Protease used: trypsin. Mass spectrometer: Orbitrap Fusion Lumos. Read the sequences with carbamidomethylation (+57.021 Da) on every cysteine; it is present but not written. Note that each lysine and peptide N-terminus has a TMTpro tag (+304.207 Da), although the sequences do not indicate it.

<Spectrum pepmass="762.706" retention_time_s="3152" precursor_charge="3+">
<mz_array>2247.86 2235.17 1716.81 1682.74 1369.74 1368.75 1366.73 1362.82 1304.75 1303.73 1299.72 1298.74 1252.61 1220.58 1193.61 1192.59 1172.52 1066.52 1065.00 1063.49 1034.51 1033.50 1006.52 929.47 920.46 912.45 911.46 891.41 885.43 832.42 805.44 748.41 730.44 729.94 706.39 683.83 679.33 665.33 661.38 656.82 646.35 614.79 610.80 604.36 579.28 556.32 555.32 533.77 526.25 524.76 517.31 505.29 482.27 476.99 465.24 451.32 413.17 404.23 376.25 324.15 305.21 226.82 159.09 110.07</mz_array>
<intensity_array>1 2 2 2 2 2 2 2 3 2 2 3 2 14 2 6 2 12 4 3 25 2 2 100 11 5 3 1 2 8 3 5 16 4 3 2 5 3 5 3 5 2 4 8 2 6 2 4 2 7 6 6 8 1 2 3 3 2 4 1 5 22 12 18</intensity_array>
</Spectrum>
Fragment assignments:
H immonium 110.07
W immonium 159.09
intact tag 305.21
WH internal 324.15
b1 376.25
y3 404.23
PGEE internal 413.17
y8++ 465.24
b2 505.29
y4 517.31
y9-H2O++ 524.76
PGEEL internal 526.25
y9++ 533.77
b3 604.36
y5 646.35
b4 661.38
b10++ 679.33
y11++ 683.83
b5 748.41
b6 805.44
y7 832.42
y16++ 891.41
y8-H2O 911.46
y8-NH3 912.45
b7 920.46
y8 929.47
a8 1006.52
b8 1034.51
y9 1066.52
a9 1192.59
b9 1220.58
y10 1252.61
y15 1682.74
Shortlist:
1) AEVGSGDNWHPGEELTQR - 99%
Modified residues: only the fixed ones | Chemical formula: C91[13C]7H149N27[15N]2O34 | Matched intensity: 72% | Backbone bonds with an ion: 14 of 17 | Neutral mass: 2285.096 Da | Peptide ends: one end was not made by the enzyme | Residues whose order the peaks leave open: G12-E13, T16-R18